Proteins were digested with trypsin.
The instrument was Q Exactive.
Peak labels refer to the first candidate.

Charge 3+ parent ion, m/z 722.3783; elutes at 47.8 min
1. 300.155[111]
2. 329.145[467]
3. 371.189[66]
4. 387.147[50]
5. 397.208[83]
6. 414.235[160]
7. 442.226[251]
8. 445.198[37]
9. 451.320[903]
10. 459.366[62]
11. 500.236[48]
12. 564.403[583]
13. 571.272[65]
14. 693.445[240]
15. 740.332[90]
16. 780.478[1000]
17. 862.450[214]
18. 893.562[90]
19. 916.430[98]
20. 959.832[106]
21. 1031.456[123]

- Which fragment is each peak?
  y1 451.320, y2 564.403, y3 693.445, y4 780.478, y5 893.562, y11++ 862.450, b4 329.145, b5 442.226, b6 571.272, a5 414.235, internal DAL 300.155, internal ADAL 371.189, internal QRC[Carbamidomethyl] 445.198, internal LEEQ 500.236

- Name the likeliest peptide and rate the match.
  AADALEEQQRC[Carbamidomethyl]ISELK[TMTpro] (99%)

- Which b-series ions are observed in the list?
  b4, b5 and b6.

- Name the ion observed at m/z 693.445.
  The ion at m/z 693.445 is y3, corresponding to the last 3 residues (ELK), charge 1+.

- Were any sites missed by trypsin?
  1, C-terminal to R10.